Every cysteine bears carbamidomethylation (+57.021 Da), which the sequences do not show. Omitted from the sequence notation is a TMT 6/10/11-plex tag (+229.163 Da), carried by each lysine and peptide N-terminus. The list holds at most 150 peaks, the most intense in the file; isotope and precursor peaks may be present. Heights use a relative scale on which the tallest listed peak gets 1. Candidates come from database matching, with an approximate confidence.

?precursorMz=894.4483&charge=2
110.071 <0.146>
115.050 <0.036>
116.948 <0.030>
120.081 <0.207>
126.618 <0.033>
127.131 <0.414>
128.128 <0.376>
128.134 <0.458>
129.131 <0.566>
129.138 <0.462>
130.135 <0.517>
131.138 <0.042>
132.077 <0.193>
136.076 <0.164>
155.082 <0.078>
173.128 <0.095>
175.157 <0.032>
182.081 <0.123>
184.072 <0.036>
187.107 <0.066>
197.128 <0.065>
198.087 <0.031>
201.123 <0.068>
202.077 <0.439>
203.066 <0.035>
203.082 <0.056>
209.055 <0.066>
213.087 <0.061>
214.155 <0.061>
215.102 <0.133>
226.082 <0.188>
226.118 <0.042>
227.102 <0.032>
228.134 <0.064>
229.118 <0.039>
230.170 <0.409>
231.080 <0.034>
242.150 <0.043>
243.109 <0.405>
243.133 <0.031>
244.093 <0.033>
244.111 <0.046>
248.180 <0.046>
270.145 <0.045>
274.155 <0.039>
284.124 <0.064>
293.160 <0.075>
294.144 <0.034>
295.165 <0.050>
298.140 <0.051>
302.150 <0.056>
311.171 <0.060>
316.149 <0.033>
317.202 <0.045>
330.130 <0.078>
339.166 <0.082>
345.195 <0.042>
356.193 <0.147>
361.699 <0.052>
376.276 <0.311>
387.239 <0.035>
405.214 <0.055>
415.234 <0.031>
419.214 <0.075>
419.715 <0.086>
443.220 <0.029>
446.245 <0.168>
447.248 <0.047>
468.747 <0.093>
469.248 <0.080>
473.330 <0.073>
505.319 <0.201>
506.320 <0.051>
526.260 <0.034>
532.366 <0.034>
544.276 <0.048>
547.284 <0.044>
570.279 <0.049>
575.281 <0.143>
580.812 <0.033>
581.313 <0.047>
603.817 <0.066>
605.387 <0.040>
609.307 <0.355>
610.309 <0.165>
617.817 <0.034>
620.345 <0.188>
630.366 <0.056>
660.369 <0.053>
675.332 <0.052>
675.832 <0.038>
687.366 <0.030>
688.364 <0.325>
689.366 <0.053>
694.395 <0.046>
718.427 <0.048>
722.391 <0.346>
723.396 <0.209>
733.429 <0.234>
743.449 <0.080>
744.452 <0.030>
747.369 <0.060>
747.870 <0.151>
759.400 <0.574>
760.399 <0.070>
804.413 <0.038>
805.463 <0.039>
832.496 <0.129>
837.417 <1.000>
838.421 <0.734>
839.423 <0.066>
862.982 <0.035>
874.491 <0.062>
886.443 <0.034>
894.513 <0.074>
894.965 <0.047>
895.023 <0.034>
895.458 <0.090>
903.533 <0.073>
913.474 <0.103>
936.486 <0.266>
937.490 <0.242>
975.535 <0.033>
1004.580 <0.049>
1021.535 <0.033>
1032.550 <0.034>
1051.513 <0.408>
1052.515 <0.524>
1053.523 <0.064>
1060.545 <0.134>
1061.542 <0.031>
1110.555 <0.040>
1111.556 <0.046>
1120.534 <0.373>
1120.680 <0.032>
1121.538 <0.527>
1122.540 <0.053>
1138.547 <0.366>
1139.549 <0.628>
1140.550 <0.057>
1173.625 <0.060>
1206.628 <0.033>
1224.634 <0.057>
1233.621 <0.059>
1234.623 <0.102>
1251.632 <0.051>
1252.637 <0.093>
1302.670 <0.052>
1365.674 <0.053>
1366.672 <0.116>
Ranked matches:
  SEYLDVDSINQLY, probability 50%
  SEYLDVDSINQIY, probability 50%
Leucine and isoleucine cannot be told apart here.
Measured neutral mass: 1786.882 Da
Ion assignments, assuming the first:
| m/z | ion |
|---|---|
| 127.13 | reporter ion |
| 128.13 | reporter ion |
| 128.13 | reporter ion |
| 129.13 | reporter ion |
| 129.14 | reporter ion |
| 130.14 | reporter ion |
| 131.14 | reporter ion |
| 136.08 | imm(Y) |
| 182.08 | y1 |
| 230.17 | whole tag |
| 295.17 | y2 |
| 298.14 | int. DSI-H2O |
| 316.15 | int. DSI |
| 317.20 | b1 |
| 330.13 | int. DVD |
| 356.19 | int. INQ |
| 405.21 | y3-H2O |
| 446.25 | b2 |
| 447.25 | b2 iso1 |
| 581.31 | a3 |
| 609.31 | b3 |
| 610.31 | b3 iso1 |
| 694.40 | a4 |
| 722.39 | b4 |
| 723.40 | b4 iso1 |
| 837.42 | b5 |
| 838.42 | b5 iso1 |
| 839.42 | b5 iso2 |
| 936.49 | b6 |
| 937.49 | b6 iso1 |
| 1051.51 | b7 |
| 1052.52 | b7 iso1 |
| 1053.52 | b7 iso2 |
| 1110.56 | a8 |
| 1111.56 | a8 iso1 |
| 1120.53 | b8-H2O |
| 1138.55 | b8 |
| 1233.62 | b9-H2O |
| 1251.63 | b9 |
| 1365.67 | b10 |

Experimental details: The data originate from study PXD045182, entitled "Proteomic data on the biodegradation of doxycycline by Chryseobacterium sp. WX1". The analysed material came from Chryseobacterium sp. P567. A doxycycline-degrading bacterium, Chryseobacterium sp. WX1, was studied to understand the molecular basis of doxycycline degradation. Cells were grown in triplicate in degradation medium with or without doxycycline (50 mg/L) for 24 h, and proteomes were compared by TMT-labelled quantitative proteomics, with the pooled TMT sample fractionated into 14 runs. The protease here was trypsin. Run on Orbitrap Exploris 480, fragmented with HCD.